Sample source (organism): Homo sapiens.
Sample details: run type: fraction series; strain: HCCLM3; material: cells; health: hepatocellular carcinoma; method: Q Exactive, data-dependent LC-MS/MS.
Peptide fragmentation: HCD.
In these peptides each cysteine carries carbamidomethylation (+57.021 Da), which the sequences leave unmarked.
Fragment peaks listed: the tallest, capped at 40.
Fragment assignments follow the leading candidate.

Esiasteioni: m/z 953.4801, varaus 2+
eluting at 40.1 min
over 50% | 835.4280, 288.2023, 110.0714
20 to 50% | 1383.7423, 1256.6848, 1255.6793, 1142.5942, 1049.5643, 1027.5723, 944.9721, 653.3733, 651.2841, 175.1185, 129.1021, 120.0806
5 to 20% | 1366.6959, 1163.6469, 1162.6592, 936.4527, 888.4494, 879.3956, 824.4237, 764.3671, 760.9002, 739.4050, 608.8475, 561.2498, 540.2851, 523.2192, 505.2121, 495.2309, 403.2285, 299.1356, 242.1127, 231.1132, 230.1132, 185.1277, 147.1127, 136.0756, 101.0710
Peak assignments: y2 288.20, imm(H) 110.07, b6 651.28, y9 1142.59, imm(F) 120.08, y1 175.12, y8 1027.57, y10 isotope 1256.68, y10 1255.68, y5 653.37, y11 1383.74, prec-NH3++ 944.97, imm(Q) 101.07, b5-H2O 505.21, y12++ 760.90, b2 242.11, b7 764.37, b8 879.40, b5 523.22, y3 403.23, y15-NH3++ 888.45, y4 540.29, b3 299.14, a5 495.23, y14-NH3++ 824.42
Sequences that fit:
- (ac)-AQGSHQIDFQVLHDLR, 99%
Mods: acetylation on the N-terminus | Formula: C83H128N26O26 | Calculated mass: 1904.9493 Da | Precursor error: -1.9 ppm | Share of listed intensity explained: 69% | Cleavages seen: 12 of 15 | Source protein: TGF-beta-activated kinase 1 and MAP3K7-binding protein 2 (TAB2, Q9NYJ8) | Location: 2-17 | Observed mass: 1904.946 Da